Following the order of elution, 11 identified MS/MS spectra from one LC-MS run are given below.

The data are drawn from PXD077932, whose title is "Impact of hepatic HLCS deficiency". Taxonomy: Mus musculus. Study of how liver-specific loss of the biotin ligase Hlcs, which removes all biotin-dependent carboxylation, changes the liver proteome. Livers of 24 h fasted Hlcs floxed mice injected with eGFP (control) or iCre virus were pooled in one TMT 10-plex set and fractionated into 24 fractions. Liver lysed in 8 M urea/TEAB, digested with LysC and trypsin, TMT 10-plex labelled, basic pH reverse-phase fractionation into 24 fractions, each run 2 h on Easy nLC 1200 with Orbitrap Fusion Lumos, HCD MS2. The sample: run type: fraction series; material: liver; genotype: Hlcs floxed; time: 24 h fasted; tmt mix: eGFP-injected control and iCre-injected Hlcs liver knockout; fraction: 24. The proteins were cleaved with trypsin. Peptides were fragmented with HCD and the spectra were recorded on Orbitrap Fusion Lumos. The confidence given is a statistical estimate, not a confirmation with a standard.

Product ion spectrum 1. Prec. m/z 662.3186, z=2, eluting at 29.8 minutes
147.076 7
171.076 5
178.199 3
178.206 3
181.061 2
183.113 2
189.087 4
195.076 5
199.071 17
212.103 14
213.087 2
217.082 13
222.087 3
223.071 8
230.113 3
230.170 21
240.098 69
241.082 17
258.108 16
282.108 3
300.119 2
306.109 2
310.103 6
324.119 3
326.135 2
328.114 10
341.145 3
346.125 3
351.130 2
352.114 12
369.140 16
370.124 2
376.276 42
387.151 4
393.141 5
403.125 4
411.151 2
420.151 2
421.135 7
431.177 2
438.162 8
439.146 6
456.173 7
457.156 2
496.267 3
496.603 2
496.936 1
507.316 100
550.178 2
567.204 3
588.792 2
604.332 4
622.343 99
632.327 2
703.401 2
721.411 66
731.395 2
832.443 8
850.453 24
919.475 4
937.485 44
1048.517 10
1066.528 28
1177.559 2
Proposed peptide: [Acetyl]-SQDTEVDMK[TMT6plex] (confidence 99%)
Observed mass: 1322.623 Da
Peak labels:
- y1, 376.28
- y2, 507.32
- y3, 622.34
- y4, 721.41
- y5, 850.45
- y7, 1066.53
- b2, 258.11
- y3-H2O, 604.33
- y4-H2O, 703.40
- y5-H2O, 832.44
- y7-H2O, 1048.52
- y8-NH3, 1177.56
- y8-H2O++, 588.79
- b2-H2O, 240.10
- b2-NH3, 241.08
- b4-H2O, 456.17
- b4-NH3, 457.16
- a2, 230.11
- internal DT-CO, 189.09
- internal DT-H2O, 199.07
- internal DT, 217.08
- internal DTE-H2O, 328.11
- internal DTE, 346.13
- tag ion, 230.17

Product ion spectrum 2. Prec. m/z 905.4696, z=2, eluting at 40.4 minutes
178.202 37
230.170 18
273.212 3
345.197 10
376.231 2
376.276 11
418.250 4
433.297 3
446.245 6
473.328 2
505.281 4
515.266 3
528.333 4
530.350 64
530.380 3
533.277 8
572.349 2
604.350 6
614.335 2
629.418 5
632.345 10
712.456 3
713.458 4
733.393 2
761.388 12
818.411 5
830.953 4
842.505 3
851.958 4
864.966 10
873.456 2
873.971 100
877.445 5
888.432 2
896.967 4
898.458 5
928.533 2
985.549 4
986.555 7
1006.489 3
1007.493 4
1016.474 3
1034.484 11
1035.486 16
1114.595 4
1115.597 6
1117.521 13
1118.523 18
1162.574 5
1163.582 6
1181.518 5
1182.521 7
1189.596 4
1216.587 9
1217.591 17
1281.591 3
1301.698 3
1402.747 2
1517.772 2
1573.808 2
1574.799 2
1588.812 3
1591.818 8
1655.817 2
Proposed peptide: [TMT6plex]-DTSVEGSEM[Oxidation]VPGK[TMT6plex] (confidence 99%)
Observed mass: 1808.925 Da
Peak labels:
- y1, 376.28
- y2, 433.30
- y3, 530.35
- y4, 629.42
- b1, 345.20
- b2, 446.25
- b3, 533.28
- b4, 632.35
- b5, 761.39
- b6, 818.41
- b8, 1034.48
- b9, 1181.52
- y5-CH4SO, 712.46
- y7-CH4SO, 928.53
- y8-CH4SO, 985.55
- y9-CH4SO, 1114.60
- b3-H2O, 515.27
- b4-H2O, 614.34
- b8-H2O, 1016.47
- b9-CH4SO, 1117.52
- b10-CH4SO, 1216.59
- a2, 418.25
- a3, 505.28
- a4, 604.35
- a5, 733.39
- a8, 1006.49
- tag ion, 230.17
- a8 13C, 1007.49

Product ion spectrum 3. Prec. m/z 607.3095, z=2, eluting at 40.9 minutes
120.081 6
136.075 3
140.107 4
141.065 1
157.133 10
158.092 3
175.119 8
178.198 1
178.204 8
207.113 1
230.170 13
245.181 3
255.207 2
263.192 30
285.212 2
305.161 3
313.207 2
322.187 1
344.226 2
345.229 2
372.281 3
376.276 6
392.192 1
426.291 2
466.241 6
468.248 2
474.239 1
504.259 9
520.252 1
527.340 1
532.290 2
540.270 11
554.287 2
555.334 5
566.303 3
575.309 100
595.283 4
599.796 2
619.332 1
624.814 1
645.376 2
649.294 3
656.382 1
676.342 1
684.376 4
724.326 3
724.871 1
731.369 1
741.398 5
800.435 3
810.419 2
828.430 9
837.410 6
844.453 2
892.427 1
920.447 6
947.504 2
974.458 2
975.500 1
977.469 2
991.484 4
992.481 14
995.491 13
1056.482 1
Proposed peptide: [TMT6plex]-M[Oxidation]LEEGSFR (confidence 90%)
Observed mass: 1212.604 Da
Peak labels:
- y1, 175.12
- y2, 322.19
- y4, 466.24
- y5, 595.28
- y6, 724.33
- y7, 837.41
- b3, 619.33
- b6, 892.43
- y1-NH3, 158.09
- y2-NH3, 305.16
- y3-NH3, 392.19
- b2-CH4SO, 426.29
- b3-CH4SO, 555.33
- b4-CH4SO, 684.38
- b5-CH4SO, 741.40
- b6-CH4SO, 828.43
- b7-CH4SO, 975.50
- precursor-CH4SO++, 575.31
- imm(F), 120.08
- tag ion, 230.17

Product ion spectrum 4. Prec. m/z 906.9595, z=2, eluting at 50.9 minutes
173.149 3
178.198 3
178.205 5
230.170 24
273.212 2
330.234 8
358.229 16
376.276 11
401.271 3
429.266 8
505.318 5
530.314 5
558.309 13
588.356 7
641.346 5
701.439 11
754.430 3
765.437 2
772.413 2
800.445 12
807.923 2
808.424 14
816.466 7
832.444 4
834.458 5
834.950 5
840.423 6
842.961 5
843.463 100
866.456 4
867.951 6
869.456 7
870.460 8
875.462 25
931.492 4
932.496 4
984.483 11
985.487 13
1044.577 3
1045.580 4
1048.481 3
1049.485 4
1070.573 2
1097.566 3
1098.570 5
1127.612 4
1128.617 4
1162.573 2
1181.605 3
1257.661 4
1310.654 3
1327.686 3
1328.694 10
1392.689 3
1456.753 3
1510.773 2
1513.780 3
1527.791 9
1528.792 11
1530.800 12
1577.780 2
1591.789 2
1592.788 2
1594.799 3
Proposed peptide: [TMT6plex]-QAEM[Oxidation]LDDLM[Oxidation]EK[TMT6plex] (confidence 99%)
Observed mass: 1811.904 Da
Peak labels:
- y1, 376.28
- y2, 505.32
- y4, 765.44
- b1, 358.23
- b2, 429.27
- b3, 558.31
- b7, 1048.48
- y3-CH4SO, 588.36
- y4-CH4SO, 701.44
- y5-CH4SO, 816.47
- y6-CH4SO, 931.49
- y7-CH4SO, 1044.58
- b4-CH4SO, 641.35
- b5-CH4SO, 754.43
- b6-CH4SO, 869.46
- b7-CH4SO, 984.48
- b8-CH4SO, 1097.57
- a1, 330.23
- a2, 401.27
- a3, 530.31
- tag ion, 230.17
- b6-CH4SO 13C, 870.46
- y6-CH4SO 13C, 932.50
- b7-CH4SO 13C, 985.49
- b7 13C, 1049.49

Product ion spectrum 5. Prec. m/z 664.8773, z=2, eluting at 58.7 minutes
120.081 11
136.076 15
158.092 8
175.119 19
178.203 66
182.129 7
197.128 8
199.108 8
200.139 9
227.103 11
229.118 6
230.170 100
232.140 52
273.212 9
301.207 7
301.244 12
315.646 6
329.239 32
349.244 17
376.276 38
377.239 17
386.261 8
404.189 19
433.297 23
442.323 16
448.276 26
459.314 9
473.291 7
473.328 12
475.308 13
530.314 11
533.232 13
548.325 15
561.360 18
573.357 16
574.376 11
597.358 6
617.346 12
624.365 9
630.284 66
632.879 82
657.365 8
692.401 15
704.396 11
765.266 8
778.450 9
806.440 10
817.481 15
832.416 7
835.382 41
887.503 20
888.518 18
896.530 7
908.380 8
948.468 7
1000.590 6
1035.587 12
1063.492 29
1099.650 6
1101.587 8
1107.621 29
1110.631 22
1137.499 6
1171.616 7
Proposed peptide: [TMT6plex]-FALMNM[Oxidation]K[TMT6plex] (confidence 90%)
Observed mass: 1327.740 Da
Peak labels:
- y1, 376.28
- b1, 377.24
- b2, 448.28
- b3, 561.36
- b4, 692.40
- b5, 806.44
- y2-CH4SO, 459.31
- y3-CH4SO, 573.36
- y4-CH4SO, 704.40
- y5-CH4SO, 817.48
- y6-CH4SO, 888.52
- a1, 349.24
- a5, 778.45
- precursor-CH4SO++, 632.88
- imm(F), 120.08
- tag ion, 230.17

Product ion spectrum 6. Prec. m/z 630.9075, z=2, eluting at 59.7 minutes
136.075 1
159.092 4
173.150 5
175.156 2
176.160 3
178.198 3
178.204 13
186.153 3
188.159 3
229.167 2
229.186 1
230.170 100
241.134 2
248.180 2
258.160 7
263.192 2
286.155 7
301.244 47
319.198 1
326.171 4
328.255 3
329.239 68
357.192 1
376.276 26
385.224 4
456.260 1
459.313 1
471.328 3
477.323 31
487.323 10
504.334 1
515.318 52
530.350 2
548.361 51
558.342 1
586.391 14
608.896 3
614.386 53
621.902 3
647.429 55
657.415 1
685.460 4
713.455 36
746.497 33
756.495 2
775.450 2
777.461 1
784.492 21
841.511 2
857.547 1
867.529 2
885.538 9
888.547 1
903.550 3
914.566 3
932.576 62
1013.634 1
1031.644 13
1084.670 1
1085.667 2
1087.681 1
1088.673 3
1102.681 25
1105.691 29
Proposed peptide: [TMT6plex]-VWVVATK[TMT6plex] (confidence 99%)
Observed mass: 1259.800 Da
Peak labels:
- y1, 376.28
- y2, 477.32
- y3, 548.36
- y4, 647.43
- y5, 746.50
- y6, 932.58
- b1, 329.24
- b2, 515.32
- b3, 614.39
- b4, 713.46
- b5, 784.49
- b6, 885.54
- y2-H2O, 459.31
- y3-H2O, 530.35
- y6-H2O, 914.57
- b6-H2O, 867.53
- a1, 301.24
- a2, 487.32
- a3, 586.39
- a4, 685.46
- a5, 756.50
- a6, 857.55
- precursor-H2O++, 621.90
- internal WV-CO, 258.16
- internal WV, 286.16
- internal WVV, 385.22
- internal WVVA, 456.26
- imm(W), 159.09
- tag ion, 230.17

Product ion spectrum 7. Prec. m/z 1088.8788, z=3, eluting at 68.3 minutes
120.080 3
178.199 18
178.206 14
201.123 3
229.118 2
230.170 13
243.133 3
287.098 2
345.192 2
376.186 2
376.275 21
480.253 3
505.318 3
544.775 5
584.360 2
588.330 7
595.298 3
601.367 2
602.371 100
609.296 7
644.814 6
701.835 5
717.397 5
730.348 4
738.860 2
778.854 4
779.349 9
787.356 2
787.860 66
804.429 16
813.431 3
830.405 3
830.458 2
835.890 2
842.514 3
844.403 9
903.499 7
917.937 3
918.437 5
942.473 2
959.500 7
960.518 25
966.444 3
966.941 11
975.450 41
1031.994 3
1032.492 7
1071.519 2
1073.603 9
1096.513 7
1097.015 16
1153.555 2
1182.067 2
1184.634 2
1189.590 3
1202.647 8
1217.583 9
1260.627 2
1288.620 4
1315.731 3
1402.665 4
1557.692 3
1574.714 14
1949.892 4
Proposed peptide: [TMT6plex]-SRDEIEEEANGDIFDIEIGVSDPEK[TMT6plex] (confidence 99%)
Observed mass: 3263.615 Da
Peak labels:
- y1, 376.28
- y2, 505.32
- y3, 602.37
- y4, 717.40
- y5, 804.43
- y6, 903.50
- y7, 960.52
- y8, 1073.60
- y9, 1202.65
- y10, 1315.73
- y19++, 1153.56
- b3, 588.33
- b5, 830.46
- b6, 959.50
- b6++, 480.25
- b7++, 544.78
- b8, 1217.58
- b8++, 609.30
- b9, 1288.62
- b9++, 644.81
- b10, 1402.67
- b10++, 701.84
- b11++, 730.35
- b12, 1574.71
- b12++, 787.86
- b13++, 844.40
- b14++, 917.94
- b15, 1949.89
- b15++, 975.45
- b16++, 1031.99
- b17++, 1096.51
- y3-H2O, 584.36
- y9-H2O, 1184.63
- b5-NH3, 813.43
- b6-NH3, 942.47
- b7-NH3, 1071.52
- b12-NH3, 1557.69
- b12-H2O++, 778.85
- b12-NH3++, 779.35
- b13-NH3++, 835.89
- b15-H2O++, 966.44
- b15-NH3++, 966.94
- a8, 1189.59
- a9, 1260.63
- internal DI-CO, 201.12
- internal DI, 229.12
- internal EI, 243.13
- internal NGD, 287.10
- internal DIF, 376.19
- imm(F), 120.08
- tag ion, 230.17
- b14++ 13C, 918.44
- b16++ 13C, 1032.49
- b17++ 13C, 1097.02

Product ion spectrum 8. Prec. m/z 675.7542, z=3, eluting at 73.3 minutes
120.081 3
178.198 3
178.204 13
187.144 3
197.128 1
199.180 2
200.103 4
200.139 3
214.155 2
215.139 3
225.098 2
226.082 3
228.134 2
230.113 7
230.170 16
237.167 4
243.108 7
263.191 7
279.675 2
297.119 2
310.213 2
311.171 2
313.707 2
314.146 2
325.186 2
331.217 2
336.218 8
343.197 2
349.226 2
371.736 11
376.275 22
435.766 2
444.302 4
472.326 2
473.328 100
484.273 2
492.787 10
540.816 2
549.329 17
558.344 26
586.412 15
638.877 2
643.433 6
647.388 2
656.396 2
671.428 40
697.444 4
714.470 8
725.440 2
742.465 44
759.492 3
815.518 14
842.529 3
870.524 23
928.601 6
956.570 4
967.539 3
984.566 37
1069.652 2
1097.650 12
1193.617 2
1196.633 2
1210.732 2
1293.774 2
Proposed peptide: [TMT6plex]-TLNLAQNLLTQLPK[TMT6plex] (confidence 99%)
Observed mass: 2024.241 Da
Peak labels:
- y1, 376.28
- y2, 473.33
- y2++, 237.17
- y3, 586.41
- y4, 714.47
- y5, 815.52
- y6, 928.60
- b1, 331.22
- b2, 444.30
- b3, 558.34
- b4, 671.43
- b5, 742.47
- b6, 870.52
- b7, 984.57
- b8, 1097.65
- b9, 1210.73
- y4-NH3, 697.44
- y4-NH3++, 349.23
- b5-NH3, 725.44
- b7-NH3, 967.54
- b10-H2O, 1293.77
- a4, 643.43
- a6, 842.53
- a7, 956.57
- a8, 1069.65
- internal LT-CO, 187.14
- internal LT-H2O, 197.13
- internal AQ, 200.10
- internal LN-CO, 200.14
- internal LT, 215.14
- internal LN, 228.13
- internal TQ, 230.11
- internal QN, 243.11
- internal AQN, 314.15
- internal LTQ-H2O, 325.19
- internal LTQ, 343.20
- tag ion, 230.17

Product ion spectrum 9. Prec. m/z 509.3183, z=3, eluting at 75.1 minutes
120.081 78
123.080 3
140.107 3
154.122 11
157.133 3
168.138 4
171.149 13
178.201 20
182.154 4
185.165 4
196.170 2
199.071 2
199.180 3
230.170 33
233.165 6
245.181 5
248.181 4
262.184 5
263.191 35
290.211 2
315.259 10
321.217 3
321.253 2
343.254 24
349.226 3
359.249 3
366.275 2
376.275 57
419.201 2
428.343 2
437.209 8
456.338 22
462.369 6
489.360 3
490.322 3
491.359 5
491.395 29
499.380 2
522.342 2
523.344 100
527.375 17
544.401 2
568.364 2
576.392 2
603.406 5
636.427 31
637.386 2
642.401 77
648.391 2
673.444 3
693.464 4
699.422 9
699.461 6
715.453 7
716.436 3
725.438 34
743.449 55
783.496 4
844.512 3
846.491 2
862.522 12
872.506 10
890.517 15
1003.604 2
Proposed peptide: [TMT6plex]-IIADTFLFK[TMT6plex] (confidence 99%)
Observed mass: 1524.933 Da
Peak labels:
- y1, 376.28
- y2, 523.34
- y3, 636.43
- y4, 783.50
- b1, 343.25
- b2, 456.34
- b3, 527.38
- b4, 642.40
- b5, 743.45
- b6, 890.52
- b7, 1003.60
- y1-NH3, 359.25
- b5-H2O, 725.44
- b6-H2O, 872.51
- a1, 315.26
- a2, 428.34
- a3, 499.38
- a5, 715.45
- a6, 862.52
- imm(F), 120.08
- tag ion, 230.17

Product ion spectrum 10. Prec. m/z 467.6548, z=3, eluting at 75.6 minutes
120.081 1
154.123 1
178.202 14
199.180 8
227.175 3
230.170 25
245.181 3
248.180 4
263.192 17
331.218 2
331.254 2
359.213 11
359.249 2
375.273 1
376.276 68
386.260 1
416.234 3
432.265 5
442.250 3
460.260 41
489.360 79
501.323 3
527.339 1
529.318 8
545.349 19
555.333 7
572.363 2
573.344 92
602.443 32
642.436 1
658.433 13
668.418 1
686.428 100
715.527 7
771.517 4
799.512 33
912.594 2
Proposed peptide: [TMT6plex]-ETLLLLLK[TMT6plex] (confidence 95%)
Observed mass: 1399.943 Da
Peak labels:
- y1, 376.28
- y2, 489.36
- y2++, 245.18
- y3, 602.44
- y4, 715.53
- b1, 359.21
- b2, 460.26
- b3, 573.34
- b4, 686.43
- b5, 799.51
- b6, 912.59
- y1-NH3, 359.25
- b2-H2O, 442.25
- b3-H2O, 555.33
- b4-H2O, 668.42
- a1, 331.22
- a2, 432.27
- a3, 545.35
- a4, 658.43
- a5, 771.52
- internal LL-CO, 199.18
- internal LL, 227.18
- tag ion, 230.17

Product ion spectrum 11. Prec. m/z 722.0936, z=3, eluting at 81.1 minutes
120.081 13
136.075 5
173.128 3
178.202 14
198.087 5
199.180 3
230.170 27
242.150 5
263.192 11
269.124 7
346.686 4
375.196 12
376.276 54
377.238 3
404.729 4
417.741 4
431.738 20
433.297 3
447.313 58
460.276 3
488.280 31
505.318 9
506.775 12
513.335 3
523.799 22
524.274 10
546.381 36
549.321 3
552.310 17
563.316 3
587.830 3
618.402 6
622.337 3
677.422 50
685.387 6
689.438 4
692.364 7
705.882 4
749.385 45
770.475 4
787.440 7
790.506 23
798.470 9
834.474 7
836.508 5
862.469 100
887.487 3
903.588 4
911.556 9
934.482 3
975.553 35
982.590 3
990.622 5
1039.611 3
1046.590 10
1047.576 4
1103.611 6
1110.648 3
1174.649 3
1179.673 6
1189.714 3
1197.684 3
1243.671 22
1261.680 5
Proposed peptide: [TMT6plex]-FM[Oxidation]PAGLIAGASLLMVAK[TMT6plex] (confidence 99%)
Observed mass: 2163.259 Da
Peak labels:
- y1, 376.28
- y2, 447.31
- y3, 546.38
- y4, 677.42
- y5, 790.51
- y6, 903.59
- y7, 990.62
- y10, 1189.71
- b1, 377.24
- b2, 524.27
- b4, 692.36
- b5, 749.39
- b6, 862.47
- b7, 975.55
- b8, 1046.59
- b9, 1103.61
- b10, 1174.65
- b11, 1261.68
- b2-CH4SO, 460.28
- b5-CH4SO, 685.39
- b6-CH4SO, 798.47
- b7-CH4SO, 911.56
- b8-CH4SO, 982.59
- b9-CH4SO, 1039.61
- b10-CH4SO, 1110.65
- b11-CH4SO, 1197.68
- b11-H2O, 1243.67
- a6, 834.47
- internal AGL, 242.15
- imm(F), 120.08
- tag ion, 230.17